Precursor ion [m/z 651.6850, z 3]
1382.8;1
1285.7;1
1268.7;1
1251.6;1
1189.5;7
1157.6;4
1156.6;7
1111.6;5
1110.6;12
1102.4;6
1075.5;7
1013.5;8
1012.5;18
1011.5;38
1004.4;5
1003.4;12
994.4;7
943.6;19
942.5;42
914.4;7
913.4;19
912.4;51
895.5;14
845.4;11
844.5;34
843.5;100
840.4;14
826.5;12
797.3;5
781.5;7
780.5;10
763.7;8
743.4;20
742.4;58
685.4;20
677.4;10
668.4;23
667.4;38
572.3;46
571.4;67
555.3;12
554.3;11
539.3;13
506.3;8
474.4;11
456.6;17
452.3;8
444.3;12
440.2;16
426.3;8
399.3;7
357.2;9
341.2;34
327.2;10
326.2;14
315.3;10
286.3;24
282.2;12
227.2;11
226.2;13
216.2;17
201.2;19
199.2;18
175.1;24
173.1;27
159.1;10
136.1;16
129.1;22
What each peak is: 175.1 -> y1 | 474.4 -> y4 | 571.4 -> y5 | 286.3 -> y5++ | 685.4 -> y6 | 742.4 -> y7 | 843.5 -> y8 | 942.5 -> y9 | 1156.6 -> y11 | 216.2 -> b2 | 315.3 -> b3 | 444.3 -> b4 | 797.3 -> b7 | 399.3 -> b7++ | 912.4 -> b8 | 1011.5 -> b9 | 506.3 -> b9++ | 1110.6 -> b10 | 1268.7 -> b12 | 1382.8 -> b13 | 840.4 -> b16++ | 667.4 -> y6-H2O | 826.5 -> y8-NH3 | 426.3 -> b4-H2O | 555.3 -> b5-NH3 | 895.5 -> b8-NH3 | 994.4 -> b9-NH3 | 1251.6 -> b12-NH3 | 554.3 -> b5-H2O or y5-NH3 | 743.4 -> y7 isotope | 844.5 -> y8 isotope | 913.4 -> b8 isotope | 943.6 -> y9 isotope | 1012.5 -> b9 isotope | 1111.6 -> b10 isotope | 1157.6 -> y11 isotope
Suggested sequence: SKVEQPQDVVTGNPTVVR
Est. probability: 99%
Elemental formula: C83H141N25O29
Theoretical neutral mass: 1952.0327 Da
Mass error: +0.2 ppm
Explained intensity: 63%
Measured neutral mass: 1952.033 Da
Order not shown by the fragments: S1-K2, Q5-Q7, T15-V16

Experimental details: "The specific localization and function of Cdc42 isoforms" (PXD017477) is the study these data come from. Biological source: Homo sapiens. Sample details: strain: HEK; material: cell lysate; extract: GFP-Trap immunoprecipitation, on-bead trypsin/LysC digest; time: 2 days after transfection. Digestion enzyme: trypsin. Note that the data were acquired on Orbitrap Fusion with HCD fragmentation. Expect fragment mass errors of up to 0.5 m/z.